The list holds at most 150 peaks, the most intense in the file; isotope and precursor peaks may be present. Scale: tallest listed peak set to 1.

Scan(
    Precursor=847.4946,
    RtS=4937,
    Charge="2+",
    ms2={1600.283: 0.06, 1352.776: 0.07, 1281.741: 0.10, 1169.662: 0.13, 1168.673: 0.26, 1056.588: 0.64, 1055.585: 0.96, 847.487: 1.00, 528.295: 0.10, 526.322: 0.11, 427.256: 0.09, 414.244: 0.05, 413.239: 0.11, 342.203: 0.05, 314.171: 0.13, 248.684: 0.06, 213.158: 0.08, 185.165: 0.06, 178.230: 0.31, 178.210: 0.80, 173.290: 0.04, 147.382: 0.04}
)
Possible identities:
- VLEALLPLK[+114.0429]GLEER	90%
Elemental formula: C76H132N20O23; Calculated monoisotopic mass: 1692.9774 Da; Precursor error: -1.6 ppm; Intensity explained: 53%; Bond coverage: 5 of 13; Protein match: Fatty acid synthase (FASN, P49327); Neutral mass: 1692.975 Da; Order not fixed by the main ion series: V1-L2, P7-R14
Interpreted peaks:
y8+: 1055.585
y8++: 528.295
y9+ +L: 1168.673
y10+ +L: 1281.741
y11+ +A: 1352.776
b2+ +VL: 213.158
b3+ +E: 342.203
b4+ +A: 413.239
b5+ +L: 526.322
a2+: 185.165
int LEA: 314.171
int LEAL: 427.256
b4+ 13C: 414.244
y8+ 13C: 1056.588

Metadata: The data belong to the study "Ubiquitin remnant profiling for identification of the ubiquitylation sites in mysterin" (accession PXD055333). Sample: Homo sapiens. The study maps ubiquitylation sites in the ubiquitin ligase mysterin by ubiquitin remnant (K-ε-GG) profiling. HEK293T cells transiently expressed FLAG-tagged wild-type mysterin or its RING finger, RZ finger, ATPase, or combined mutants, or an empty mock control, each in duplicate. Experimental condition: strain: HEK293T; material: cells; genotype: mysterin RING finger and RZ finger mutant (H4014N/H4509A) overexpression; extract: K-ε-GG ubiquitin remnant peptide enrichment. Digestion was done with trypsin. The instrument was Orbitrap Fusion Lumos, and the fragmentation method was HCD.